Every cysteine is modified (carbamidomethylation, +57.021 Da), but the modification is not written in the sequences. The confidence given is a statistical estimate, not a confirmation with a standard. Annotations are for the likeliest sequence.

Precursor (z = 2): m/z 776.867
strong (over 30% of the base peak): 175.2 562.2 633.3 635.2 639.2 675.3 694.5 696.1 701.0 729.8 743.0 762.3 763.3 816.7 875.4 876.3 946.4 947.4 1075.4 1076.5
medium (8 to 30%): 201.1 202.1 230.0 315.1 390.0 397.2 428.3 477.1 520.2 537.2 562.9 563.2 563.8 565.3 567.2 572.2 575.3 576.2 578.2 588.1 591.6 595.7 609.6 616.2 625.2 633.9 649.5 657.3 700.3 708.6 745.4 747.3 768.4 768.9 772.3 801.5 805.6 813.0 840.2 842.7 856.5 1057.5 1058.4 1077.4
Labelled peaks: 175.2 y1; 562.2 y5; 633.3 y6; 762.3 y7; 875.4 y8; 946.4 y9; 1075.4 y10; 201.1 b2; 315.1 b3; 616.2 y6-NH3; 763.3 y7 isotope; 876.3 y8 isotope; 1076.5 y10 isotope
Ranking: {"ISNYEALEASGQDR": "99%"}
Mods: none
Calculated mass: 1551.7165 Da
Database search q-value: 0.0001
Source protein: ABC-1 (Tery_3425, Q10Z03)
Precursor neutral mass: 1551.719 Da
Order not shown by the fragments: I1-S2, S10-D13

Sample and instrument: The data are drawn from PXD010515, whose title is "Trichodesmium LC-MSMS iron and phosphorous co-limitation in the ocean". Source organism: Trichodesmium erythraeum IMS101. Conditions of this sample: strain: IMS101. Proteins were subjected to digestion with trypsin. Acquisition was done on Orbitrap Fusion. Low-resolution MS/MS; allow 0.5 m/z on fragment masses.